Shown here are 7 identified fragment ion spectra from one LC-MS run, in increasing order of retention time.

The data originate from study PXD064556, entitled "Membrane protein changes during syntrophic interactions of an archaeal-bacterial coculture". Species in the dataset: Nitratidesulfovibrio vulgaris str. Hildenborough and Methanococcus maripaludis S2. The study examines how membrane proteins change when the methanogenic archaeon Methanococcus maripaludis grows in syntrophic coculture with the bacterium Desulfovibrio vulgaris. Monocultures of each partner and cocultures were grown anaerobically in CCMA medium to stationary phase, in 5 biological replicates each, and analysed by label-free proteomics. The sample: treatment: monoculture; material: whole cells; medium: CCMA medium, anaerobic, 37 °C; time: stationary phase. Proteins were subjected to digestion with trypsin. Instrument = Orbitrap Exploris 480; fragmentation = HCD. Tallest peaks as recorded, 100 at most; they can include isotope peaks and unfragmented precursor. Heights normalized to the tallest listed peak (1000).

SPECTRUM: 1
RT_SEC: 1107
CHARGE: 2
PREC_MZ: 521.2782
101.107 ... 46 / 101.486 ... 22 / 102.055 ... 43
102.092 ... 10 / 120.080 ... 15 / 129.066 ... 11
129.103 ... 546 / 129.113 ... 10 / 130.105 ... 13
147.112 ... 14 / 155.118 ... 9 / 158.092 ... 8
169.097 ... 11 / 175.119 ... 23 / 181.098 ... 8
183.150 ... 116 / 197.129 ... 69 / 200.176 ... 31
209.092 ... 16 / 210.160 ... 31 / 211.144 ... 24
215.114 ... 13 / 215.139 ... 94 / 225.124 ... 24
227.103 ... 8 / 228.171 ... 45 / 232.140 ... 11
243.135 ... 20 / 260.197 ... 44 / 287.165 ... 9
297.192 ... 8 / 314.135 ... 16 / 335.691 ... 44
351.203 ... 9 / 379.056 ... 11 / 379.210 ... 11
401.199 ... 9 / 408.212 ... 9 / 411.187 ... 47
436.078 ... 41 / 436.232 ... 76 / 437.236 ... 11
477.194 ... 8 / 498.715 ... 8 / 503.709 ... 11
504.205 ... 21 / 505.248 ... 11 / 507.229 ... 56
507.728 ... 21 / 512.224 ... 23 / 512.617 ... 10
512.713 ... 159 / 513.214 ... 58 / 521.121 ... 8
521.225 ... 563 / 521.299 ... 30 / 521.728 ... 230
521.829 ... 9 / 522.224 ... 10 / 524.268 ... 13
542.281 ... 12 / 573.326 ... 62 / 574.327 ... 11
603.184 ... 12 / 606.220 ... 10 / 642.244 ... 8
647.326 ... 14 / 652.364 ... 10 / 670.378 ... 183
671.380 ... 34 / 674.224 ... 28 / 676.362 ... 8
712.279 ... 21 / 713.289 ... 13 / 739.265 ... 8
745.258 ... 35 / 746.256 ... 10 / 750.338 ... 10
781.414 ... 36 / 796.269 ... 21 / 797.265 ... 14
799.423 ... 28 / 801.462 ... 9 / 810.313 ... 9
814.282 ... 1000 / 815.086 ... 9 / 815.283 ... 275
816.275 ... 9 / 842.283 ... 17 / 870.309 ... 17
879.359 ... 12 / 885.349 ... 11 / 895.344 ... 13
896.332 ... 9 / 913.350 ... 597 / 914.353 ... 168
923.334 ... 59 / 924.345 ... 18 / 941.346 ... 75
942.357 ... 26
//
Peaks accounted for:
  101.107 immonium K
  102.055 a1
  129.103 y1-H2O
  130.105 y1-H2O isotope
  147.112 y1
  215.139 a2
  225.124 b2-H2O
  243.135 b2
  260.197 y2
  287.165 y5++
  335.691 y6++
  573.326 y5
  574.327 y5 isotope
  652.364 y6-H2O
  670.378 y6
  671.380 y6 isotope
  781.414 y7-H2O
  799.423 y7
Shortlist: {"EIEPPTDIK": "good, 90%"}

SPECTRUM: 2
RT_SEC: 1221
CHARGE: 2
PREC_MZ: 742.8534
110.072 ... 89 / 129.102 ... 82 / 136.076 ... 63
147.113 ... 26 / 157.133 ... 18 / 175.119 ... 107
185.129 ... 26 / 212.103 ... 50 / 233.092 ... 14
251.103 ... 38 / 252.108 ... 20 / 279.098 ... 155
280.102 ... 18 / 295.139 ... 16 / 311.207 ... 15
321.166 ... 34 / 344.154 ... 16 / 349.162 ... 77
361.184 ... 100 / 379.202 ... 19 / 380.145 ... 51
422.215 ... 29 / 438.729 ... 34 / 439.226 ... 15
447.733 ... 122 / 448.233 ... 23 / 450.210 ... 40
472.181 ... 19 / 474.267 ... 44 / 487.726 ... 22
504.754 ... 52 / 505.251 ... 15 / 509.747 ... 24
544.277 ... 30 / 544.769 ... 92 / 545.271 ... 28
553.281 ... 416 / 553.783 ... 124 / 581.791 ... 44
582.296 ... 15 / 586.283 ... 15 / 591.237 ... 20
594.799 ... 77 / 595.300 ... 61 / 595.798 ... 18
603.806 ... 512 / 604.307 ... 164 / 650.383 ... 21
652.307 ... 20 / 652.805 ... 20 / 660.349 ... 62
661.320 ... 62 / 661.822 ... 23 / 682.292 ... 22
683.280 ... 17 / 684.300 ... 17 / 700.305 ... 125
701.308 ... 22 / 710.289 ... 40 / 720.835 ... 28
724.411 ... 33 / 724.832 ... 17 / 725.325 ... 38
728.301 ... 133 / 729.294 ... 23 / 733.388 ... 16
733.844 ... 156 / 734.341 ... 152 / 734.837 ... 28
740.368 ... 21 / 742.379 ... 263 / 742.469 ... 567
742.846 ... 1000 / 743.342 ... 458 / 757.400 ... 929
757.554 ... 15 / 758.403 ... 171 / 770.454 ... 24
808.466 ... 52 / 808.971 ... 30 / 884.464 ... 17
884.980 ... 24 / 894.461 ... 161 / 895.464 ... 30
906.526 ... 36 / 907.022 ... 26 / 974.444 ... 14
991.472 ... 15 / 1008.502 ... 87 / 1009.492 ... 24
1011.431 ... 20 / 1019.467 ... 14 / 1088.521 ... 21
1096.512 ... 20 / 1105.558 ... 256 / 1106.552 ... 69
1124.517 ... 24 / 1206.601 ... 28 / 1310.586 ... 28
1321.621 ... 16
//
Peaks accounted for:
  110.072 immonium H
  136.076 immonium Y
  175.119 y1
  212.103 internal PN
  251.103 a2
  252.108 internal NH
  279.098 b2
  280.102 b2 isotope
  344.154 y3-NH3
  349.162 internal PNH
  361.184 y3
  379.202 y6++
  380.145 b3
  438.729 y7-H2O++
  439.226 y7-H2O++ isotope
  447.733 y7++
  448.233 y7++ isotope
  450.210 internal TPNH
  474.267 y4
  504.754 y8++
  505.251 y8++ isotope
  544.277 y9-H2O++
  544.769 y9-NH3++
  545.271 y9-NH3++ isotope
  553.281 y9++
  553.783 y9++ isotope
  591.237 b5
  594.799 y10-H2O++
  595.300 y10-H2O++ isotope
  595.798 y10-H2O++ 2nd isotope
  603.806 y10++
  604.307 y10++ isotope
  652.307 y11-H2O++
  652.805 y11-H2O++ isotope
  660.349 y5
  661.320 y11++
  661.822 y11++ isotope
  700.305 a6
  701.308 a6 isotope
  710.289 b6-H2O
  728.301 b6
  733.844 p-H2O++
  734.341 p-H2O++ isotope
  734.837 p-H2O++ 2nd isotope
  740.368 y6-NH3
  742.846 p++
  743.342 p++ isotope
  757.400 y6
  758.403 y6 isotope
  894.461 y7
  895.464 y7 isotope
  991.472 y8-NH3
  1008.502 y8
  1011.431 b8
  1088.521 y9-NH3
  1105.558 y9
  1106.552 y9 isotope
  1124.517 b9
  1206.601 y10
  1310.586 b11
  1321.621 y11
Shortlist: {"YDTPNHPWIGER": "firm, 99%"}

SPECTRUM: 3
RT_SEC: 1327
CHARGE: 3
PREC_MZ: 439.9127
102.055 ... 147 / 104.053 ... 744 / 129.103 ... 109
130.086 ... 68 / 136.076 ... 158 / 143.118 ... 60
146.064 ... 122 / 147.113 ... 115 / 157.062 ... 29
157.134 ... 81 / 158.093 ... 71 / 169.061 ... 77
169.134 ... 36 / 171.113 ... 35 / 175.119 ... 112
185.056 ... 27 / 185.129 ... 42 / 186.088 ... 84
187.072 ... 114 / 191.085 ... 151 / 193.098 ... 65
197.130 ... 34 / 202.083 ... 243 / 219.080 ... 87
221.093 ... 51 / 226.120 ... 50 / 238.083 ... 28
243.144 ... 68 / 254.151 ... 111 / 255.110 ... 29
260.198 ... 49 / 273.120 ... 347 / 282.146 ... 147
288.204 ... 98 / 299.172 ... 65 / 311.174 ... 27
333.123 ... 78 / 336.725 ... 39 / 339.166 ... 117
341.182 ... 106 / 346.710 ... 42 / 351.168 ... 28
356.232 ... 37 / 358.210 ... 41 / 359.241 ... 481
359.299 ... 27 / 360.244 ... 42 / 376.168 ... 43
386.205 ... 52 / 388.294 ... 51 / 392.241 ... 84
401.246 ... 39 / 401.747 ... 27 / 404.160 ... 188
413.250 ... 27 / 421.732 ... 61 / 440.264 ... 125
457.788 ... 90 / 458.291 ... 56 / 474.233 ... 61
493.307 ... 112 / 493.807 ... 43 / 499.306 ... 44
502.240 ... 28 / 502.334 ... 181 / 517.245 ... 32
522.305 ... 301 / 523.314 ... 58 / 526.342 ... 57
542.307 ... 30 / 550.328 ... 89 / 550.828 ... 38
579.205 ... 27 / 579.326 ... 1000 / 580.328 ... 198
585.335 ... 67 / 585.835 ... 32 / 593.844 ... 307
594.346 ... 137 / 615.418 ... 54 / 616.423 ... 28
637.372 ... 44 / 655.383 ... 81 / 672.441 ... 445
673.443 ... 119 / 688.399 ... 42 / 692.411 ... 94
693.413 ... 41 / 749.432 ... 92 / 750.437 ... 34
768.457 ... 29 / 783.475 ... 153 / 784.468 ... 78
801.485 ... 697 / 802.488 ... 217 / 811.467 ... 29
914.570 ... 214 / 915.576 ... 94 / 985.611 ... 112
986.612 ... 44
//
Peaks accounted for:
  102.055 immonium E
  104.053 immonium M
  129.103 y1-H2O
  130.086 y1-NH3
  143.118 internal GL-CO
  147.113 y1
  157.134 internal AI-CO
  158.093 internal NA-CO
  169.061 internal EG-H2O
  171.113 internal GL
  185.129 internal AI
  186.088 internal NA
  187.072 internal EG
  191.085 a2
  202.083 internal SN
  219.080 b2
  243.144 internal NK
  255.110 internal SNA-H2O
  260.198 y2
  273.120 internal SNA
  299.172 internal NAI
  333.123 b3
  336.725 y6++
  356.232 internal LNK
  376.168 a4
  386.205 internal SNAI
  388.294 y3
  392.241 y7-H2O++
  401.246 y7++
  401.747 y7++ isotope
  404.160 b4
  413.250 internal GLNK
  457.788 y8++
  458.291 y8++ isotope
  493.307 y9++
  493.807 y9++ isotope
  502.334 y4
  517.245 b5
  550.328 y10++
  550.828 y10++ isotope
  585.335 y11-NH3++
  585.835 y11-NH3++ isotope
  593.844 y11++
  594.346 y11++ isotope
  615.418 y5
  616.423 y5 isotope
  672.441 y6
  673.443 y6 isotope
  783.475 y7-H2O
  801.485 y7
  802.488 y7 isotope
  914.570 y8
  915.576 y8 isotope
  985.611 y9
  986.612 y9 isotope
Shortlist: {"MSNAIEGLNKLK": "firm, 99%"}

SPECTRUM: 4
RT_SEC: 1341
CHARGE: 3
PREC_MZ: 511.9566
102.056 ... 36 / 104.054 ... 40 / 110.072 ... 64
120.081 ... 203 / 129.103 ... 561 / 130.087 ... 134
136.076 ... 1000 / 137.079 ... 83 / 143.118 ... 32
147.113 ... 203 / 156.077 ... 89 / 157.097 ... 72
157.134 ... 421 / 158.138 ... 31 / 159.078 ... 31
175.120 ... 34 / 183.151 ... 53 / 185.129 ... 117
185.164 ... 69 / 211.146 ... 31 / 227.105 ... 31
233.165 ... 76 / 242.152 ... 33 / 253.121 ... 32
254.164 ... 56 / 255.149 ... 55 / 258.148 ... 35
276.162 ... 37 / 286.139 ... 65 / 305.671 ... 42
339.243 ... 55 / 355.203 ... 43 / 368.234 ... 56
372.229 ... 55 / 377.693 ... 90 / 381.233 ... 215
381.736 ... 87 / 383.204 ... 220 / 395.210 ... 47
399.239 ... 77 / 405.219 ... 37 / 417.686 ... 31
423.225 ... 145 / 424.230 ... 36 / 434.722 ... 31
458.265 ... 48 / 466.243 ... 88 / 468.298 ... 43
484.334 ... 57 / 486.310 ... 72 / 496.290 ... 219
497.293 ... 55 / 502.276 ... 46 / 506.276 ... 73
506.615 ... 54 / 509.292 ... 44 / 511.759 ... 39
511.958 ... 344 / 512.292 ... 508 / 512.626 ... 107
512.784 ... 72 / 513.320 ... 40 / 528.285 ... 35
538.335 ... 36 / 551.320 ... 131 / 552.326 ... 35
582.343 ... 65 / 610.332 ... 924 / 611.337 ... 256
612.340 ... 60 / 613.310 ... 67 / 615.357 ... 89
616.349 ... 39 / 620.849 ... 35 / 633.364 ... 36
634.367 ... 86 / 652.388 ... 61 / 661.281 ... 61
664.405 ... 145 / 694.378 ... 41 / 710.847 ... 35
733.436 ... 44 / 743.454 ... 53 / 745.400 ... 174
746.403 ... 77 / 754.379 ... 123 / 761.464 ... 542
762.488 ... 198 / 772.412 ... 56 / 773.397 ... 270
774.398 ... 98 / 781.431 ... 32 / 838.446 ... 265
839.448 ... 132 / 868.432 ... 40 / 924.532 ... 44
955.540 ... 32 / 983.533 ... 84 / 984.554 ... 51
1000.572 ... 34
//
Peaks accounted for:
  102.056 immonium E
  120.081 immonium F
  129.103 y1-H2O
  130.087 y1-NH3
  136.076 immonium Y
  137.079 immonium Y isotope
  147.113 y1
  183.151 internal PL-CO
  211.146 internal PL
  227.105 internal PE
  254.164 b2
  258.148 y2-H2O
  276.162 y4++
  305.671 b5++
  339.243 internal PLK
  355.203 a3
  372.229 y6-H2O++
  381.233 y6++
  381.736 y6++ isotope
  383.204 b3
  405.219 y3-H2O
  423.225 y3
  424.230 y3 isotope
  468.298 a4
  486.310 internal PLKF
  496.290 b4
  497.293 b4 isotope
  506.276 p-NH3+++
  506.615 p-NH3+++ isotope
  511.958 p+++
  512.292 p+++ isotope
  512.626 p+++ 2nd isotope
  551.320 y4
  552.326 y4 isotope
  610.332 b5
  611.337 b5 isotope
  612.340 b5 2nd isotope
  615.357 internal PLKFE
  620.849 b10-H2O++
  664.405 y5
  694.378 b11++
  743.454 y6-H2O
  745.400 a6
  746.403 a6 isotope
  761.464 y6
  773.397 b6
  774.398 b6 isotope
  924.532 y7
  955.540 a8
  983.533 b8
Shortlist: {"RPEINYPLKFEK": "firm, 99%"}

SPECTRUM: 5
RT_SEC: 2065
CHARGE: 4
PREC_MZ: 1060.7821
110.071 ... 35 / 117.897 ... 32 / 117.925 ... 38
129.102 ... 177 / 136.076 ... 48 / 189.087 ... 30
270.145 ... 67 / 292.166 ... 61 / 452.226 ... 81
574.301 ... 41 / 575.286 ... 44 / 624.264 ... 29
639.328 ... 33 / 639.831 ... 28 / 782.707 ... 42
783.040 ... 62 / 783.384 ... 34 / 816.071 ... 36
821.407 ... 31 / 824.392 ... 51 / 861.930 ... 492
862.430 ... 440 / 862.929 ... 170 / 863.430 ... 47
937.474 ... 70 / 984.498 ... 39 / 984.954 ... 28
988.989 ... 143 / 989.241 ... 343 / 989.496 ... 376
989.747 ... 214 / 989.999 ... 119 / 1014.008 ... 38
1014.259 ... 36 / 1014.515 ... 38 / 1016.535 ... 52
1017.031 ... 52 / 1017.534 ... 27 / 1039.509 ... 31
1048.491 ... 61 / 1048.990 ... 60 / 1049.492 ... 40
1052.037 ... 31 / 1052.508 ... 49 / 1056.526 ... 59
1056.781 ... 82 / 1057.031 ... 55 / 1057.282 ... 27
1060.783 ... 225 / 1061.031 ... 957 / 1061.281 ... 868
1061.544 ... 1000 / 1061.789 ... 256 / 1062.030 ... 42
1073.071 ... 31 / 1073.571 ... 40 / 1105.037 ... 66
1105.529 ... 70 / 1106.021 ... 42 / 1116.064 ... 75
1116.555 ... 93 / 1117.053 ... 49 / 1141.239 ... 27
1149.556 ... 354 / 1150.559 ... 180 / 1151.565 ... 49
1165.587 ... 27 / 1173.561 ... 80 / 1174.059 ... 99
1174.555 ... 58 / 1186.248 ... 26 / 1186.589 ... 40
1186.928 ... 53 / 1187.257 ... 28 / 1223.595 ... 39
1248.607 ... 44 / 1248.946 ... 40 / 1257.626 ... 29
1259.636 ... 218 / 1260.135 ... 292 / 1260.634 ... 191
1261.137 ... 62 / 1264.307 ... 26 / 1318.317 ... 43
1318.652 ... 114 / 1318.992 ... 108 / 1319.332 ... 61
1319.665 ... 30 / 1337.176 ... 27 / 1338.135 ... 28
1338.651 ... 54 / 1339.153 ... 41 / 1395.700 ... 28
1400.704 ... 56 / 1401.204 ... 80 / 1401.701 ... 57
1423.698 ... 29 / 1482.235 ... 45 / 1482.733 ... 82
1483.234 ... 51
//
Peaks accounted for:
  110.071 immonium H
  136.076 immonium Y
  189.087 b2
  270.145 b3-H2O
  292.166 internal YK
  452.226 y3
  574.301 internal PGQYK
  575.286 y10++
  639.328 y11++
  639.831 y11++ isotope
  782.707 y20+++
  783.040 y20+++ isotope
  821.407 b8
  824.392 y7
  861.930 y15++
  862.430 y15++ isotope
  862.929 y15++ 2nd isotope
  863.430 y15++ 3rd isotope
  937.474 y8
  988.989 y36++++
  989.241 y36++++ isotope
  989.496 y36++++ 2nd isotope
  989.747 y36++++ 3rd isotope
  1016.535 b20++
  1017.031 b20++ isotope
  1017.534 b20++ 2nd isotope
  1048.491 y18++
  1048.990 y18++ isotope
  1049.492 y18++ 2nd isotope
  1052.508 y9
  1056.526 p-NH3++++
  1056.781 p-NH3++++ isotope
  1057.031 p-NH3++++ 2nd isotope
  1057.282 p-NH3++++ 3rd isotope
  1060.783 p++++
  1061.031 p++++ isotope
  1061.281 p++++ 2nd isotope
  1073.071 b21++
  1073.571 b21++ isotope
  1105.037 y19++
  1105.529 y19++ isotope
  1106.021 y19++ 2nd isotope
  1149.556 y10
  1150.559 y10 isotope
  1151.565 y10 2nd isotope
  1173.561 y20++
  1174.059 y20++ isotope
  1174.555 y20++ 2nd isotope
  1186.248 y32+++
  1186.589 y32+++ isotope
  1186.928 y32+++ 2nd isotope
  1187.257 y32+++ 3rd isotope
  1259.636 b24++
  1260.135 b24++ isotope
  1260.634 b24++ 2nd isotope
  1261.137 b24++ 3rd isotope
  1318.317 y36+++
  1318.652 y36+++ isotope
  1318.992 y36+++ 2nd isotope
  1319.332 y36+++ 3rd isotope
  1338.135 y23++
  1400.704 b27++
  1401.204 b27++ isotope
  1401.701 b27++ 2nd isotope
  1482.235 b28++
  1482.733 b28++ isotope
  1483.234 b28++ 2nd isotope
Shortlist: {"TSVPIGEHGTFLGVGITEVHLEEDPGQYKPDLGTVDYNR": "firm, 99%"}

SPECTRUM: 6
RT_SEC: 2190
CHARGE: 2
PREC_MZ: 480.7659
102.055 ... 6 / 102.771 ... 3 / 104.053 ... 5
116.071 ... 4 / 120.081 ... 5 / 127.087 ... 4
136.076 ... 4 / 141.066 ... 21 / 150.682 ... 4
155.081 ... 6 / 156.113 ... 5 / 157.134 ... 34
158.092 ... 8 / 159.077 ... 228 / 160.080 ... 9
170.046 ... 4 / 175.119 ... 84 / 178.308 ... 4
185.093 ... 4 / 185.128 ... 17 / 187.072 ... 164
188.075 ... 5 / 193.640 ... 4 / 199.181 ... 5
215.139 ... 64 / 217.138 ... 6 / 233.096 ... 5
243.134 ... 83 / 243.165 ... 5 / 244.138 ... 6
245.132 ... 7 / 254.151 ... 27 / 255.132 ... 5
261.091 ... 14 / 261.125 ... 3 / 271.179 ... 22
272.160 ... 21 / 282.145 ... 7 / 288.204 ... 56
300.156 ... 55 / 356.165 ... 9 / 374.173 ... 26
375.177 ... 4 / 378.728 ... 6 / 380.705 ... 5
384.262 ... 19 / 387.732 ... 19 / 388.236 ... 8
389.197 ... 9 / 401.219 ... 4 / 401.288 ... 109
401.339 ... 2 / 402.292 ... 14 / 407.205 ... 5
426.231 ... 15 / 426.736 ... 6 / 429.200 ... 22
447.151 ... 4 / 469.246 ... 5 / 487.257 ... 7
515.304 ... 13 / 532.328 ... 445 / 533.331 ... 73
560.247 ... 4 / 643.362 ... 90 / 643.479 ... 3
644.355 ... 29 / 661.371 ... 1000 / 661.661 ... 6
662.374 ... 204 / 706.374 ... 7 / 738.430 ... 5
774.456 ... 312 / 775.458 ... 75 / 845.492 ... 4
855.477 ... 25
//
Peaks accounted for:
  102.055 immonium E
  104.053 immonium M
  157.134 internal AI-CO
  158.092 y1-NH3
  159.077 a2
  160.080 a2 isotope
  175.119 y1
  185.128 internal AI
  187.072 b2
  188.075 b2 isotope
  215.139 internal IE-CO
  217.138 internal ML-CO
  233.096 internal EM-CO
  243.134 internal IE
  244.138 internal IE isotope
  245.132 internal ML
  261.091 internal EM
  271.179 y2-NH3
  272.160 a3
  282.145 b3-H2O
  288.204 y2
  300.156 b3
  356.165 internal IEM-H2O
  374.173 internal IEM
  375.177 internal IEM isotope
  378.728 y6-H2O++
  384.262 y3-NH3
  387.732 y6++
  388.236 y6++ isotope
  401.288 y3
  402.292 y3 isotope
  429.200 b4
  487.257 internal IEML
  515.304 y4-NH3
  532.328 y4
  533.331 y4 isotope
  643.362 y5-H2O
  661.371 y5
  662.374 y5 isotope
  774.456 y6
  775.458 y6 isotope
  845.492 y7
Shortlist: {"DAIEMLLR": "firm, 99%"}

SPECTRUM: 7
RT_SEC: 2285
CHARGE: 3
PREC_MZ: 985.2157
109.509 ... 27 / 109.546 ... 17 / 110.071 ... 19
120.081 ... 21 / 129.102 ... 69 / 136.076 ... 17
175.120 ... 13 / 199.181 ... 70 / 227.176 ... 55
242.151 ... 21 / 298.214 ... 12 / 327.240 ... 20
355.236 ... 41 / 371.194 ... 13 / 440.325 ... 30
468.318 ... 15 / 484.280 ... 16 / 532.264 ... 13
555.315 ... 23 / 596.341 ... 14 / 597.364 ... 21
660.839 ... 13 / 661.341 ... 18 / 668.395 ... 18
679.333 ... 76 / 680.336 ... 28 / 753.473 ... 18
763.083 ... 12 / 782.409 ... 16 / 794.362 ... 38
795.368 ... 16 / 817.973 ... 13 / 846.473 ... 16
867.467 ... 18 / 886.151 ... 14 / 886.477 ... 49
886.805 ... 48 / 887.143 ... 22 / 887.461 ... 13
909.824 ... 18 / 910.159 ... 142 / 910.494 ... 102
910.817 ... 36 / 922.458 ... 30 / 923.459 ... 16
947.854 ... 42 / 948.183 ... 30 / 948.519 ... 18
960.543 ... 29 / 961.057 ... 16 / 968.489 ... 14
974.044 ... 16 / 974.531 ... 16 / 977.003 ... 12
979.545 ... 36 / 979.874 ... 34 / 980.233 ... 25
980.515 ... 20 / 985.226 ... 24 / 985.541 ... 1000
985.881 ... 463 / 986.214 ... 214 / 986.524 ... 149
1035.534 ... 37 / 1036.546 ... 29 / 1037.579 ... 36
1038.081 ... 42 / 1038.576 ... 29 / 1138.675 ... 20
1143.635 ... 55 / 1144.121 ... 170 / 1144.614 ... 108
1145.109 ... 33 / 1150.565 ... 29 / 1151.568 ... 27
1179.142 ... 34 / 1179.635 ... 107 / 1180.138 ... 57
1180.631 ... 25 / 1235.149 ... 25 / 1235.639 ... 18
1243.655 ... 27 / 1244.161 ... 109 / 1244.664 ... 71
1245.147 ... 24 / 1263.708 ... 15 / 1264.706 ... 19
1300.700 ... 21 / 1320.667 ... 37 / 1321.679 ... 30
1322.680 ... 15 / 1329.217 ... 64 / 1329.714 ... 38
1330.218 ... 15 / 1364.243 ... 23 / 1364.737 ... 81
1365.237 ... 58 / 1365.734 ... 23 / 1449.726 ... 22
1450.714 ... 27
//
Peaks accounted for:
  120.081 immonium F
  175.120 y1
  199.181 a2
  227.176 b2
  242.151 internal LAG
  298.214 b3
  327.240 a4
  355.236 b4
  371.194 internal AGLE
  440.325 a5
  468.318 b5
  532.264 y4
  596.341 internal PDKGVV
  597.364 b6
  660.839 y11++
  661.341 y11++ isotope
  668.395 b7
  679.333 y5
  680.336 y5 isotope
  794.362 y6
  795.368 y6 isotope
  886.477 y15-H2O++
  909.824 y25+++
  922.458 y7
  923.459 y7 isotope
  979.545 p-NH3+++
  979.874 p-NH3+++ isotope
  1035.534 y8
  1036.546 y8 isotope
  1037.579 y18++
  1038.081 y18++ isotope
  1038.576 y18++ 2nd isotope
  1143.635 y20++
  1150.565 y9
  1151.568 y9 isotope
  1179.142 y21++
  1235.149 y22-NH3++
  1243.655 y22++
  1263.708 b13
  1264.706 b13 isotope
  1320.667 y11
  1321.679 y11 isotope
  1322.680 y11 2nd isotope
  1364.243 y25++
  1449.726 y12
Shortlist: {"LLAGLEAPDKGVVKLEGIDLKDFGWNR": "firm, 99%"}